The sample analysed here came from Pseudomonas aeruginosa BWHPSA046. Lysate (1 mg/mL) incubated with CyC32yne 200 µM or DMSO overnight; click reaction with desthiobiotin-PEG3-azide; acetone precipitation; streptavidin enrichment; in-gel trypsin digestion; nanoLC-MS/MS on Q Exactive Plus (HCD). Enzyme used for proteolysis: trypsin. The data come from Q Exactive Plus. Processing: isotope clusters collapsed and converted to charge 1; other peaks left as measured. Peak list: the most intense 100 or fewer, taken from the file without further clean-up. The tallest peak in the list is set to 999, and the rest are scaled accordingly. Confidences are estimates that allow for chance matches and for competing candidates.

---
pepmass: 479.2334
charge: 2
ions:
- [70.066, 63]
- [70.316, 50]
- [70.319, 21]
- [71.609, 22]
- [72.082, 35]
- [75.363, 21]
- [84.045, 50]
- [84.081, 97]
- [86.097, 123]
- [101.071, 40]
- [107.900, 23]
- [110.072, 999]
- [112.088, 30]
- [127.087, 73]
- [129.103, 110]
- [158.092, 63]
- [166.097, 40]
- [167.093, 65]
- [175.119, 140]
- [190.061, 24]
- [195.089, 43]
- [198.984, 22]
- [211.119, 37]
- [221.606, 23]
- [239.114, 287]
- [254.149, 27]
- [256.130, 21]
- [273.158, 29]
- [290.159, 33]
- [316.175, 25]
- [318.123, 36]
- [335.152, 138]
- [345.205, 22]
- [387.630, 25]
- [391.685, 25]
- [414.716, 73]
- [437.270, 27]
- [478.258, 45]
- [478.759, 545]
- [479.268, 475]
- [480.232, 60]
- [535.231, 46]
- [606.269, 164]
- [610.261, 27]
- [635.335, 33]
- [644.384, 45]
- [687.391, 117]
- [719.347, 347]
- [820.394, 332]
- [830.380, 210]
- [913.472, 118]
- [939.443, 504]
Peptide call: HTIAAEC[+57.0215]R
Estimated probability: 99%
Other contenders: none found
Modifications: carbamidomethylation on C7
Intensity explained: 46%
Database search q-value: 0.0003
Identified fragments: 84.045 imm. E-H2O, 86.097 imm. L/I, 110.072 imm. H, 112.088 imm. R-NH3, 158.092 y1-NH3, 175.119 y1, 211.119 a2, 239.114 b2, 318.123 y2-NH3, 335.152 y2, 535.231 y4, 606.269 y5, 719.347 y6, 820.394 y7